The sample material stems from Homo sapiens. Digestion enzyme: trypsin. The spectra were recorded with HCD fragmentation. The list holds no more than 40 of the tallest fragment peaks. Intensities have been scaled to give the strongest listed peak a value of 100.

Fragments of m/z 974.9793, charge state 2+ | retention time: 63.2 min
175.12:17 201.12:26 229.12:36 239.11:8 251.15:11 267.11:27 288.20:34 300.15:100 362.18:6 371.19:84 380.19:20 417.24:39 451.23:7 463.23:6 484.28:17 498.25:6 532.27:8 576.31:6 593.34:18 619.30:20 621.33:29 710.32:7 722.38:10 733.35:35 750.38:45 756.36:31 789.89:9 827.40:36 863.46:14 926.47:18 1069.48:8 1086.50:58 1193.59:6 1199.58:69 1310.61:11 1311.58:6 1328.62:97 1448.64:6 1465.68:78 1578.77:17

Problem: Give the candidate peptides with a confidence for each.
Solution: DLAALHEIC[Carbamidomethyl]VAHSDELR (0.99)

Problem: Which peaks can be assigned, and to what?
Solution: y1+ +R (175.12) | y2+ +L (288.20) | y3+ +E (417.24) | y4+ +D (532.27) | y5+ +S (619.30) | y6+ +H (756.36) | y7+ +A (827.40) | y8+ +V (926.47) | y9+ +C[Carbamidomethyl] (1086.50) | y10+ +I (1199.58) | y11+ +E (1328.62) | y12+ +H (1465.68) | y12++ (733.35) | y13+ +L (1578.77) | y13++ (789.89) | b2+ +DL (229.12) | b3+ +A (300.15) | b4+ +A (371.19) | b5+ +L (484.28) | b6+ +H (621.33) | b7+ +E (750.38) | b8+ +I (863.46) | b11+ +C[Carbamidomethyl]VA (1193.59) | y9-NH3+ (1069.48) | y11-H2O+ (1310.61) | a2+ (201.12) | a6+ (593.34) | a7+ (722.38) | internal HE-CO (239.11) | internal LH (251.15) | internal HE (267.11) | internal LHE-H2O (362.18) | internal LHE (380.19) | internal ALHE (451.23)

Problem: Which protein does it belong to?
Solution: Ras GTPase-activating protein 1 (RASA1, P20936), residues 994 to 1010.